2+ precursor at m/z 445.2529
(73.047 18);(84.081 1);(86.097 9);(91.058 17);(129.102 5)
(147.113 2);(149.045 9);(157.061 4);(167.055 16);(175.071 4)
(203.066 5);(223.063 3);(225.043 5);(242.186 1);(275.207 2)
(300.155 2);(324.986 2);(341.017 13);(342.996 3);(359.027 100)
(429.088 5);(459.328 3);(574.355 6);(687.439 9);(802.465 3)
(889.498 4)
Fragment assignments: 147.113 [y1 +K] | 275.207 [y2 +K] | 459.328 [y4 +AL] | 574.355 [y5 +D] | 687.439 [y6 +L] | 802.465 [y7 +D] | 203.066 [b2 +SD] | 129.102 [y1-H2O] | 175.071 [a2] | 889.498 [parent] | 84.081 [immonium K-NH3] | 86.097 [immonium L/I]
Candidate: SDLDALKK
How sure: 99%
Precursor mass error: -0.4 ppm; Cleavages seen: 6 of 7; Protein match: Uncharacterized protein (NVIE_017410, A0A060HKK3); Protein positions: 97-104; Precursor neutral mass: 888.491 Da

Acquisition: Sample from Nitrososphaera viennensis EN76. The sample: strain: EN76; material: membrane fraction; medium: freshwater medium with ammonium chloride and pyruvate; setting: continuous bioreactor culture; extract: n-dodecyl-beta-D-maltoside solubilised membrane proteins, gel bands. The protein sample was treated with trypsin for digestion. The peptides were measured on Q Exactive HF. Note that fragments of known charge are reported as if singly charged.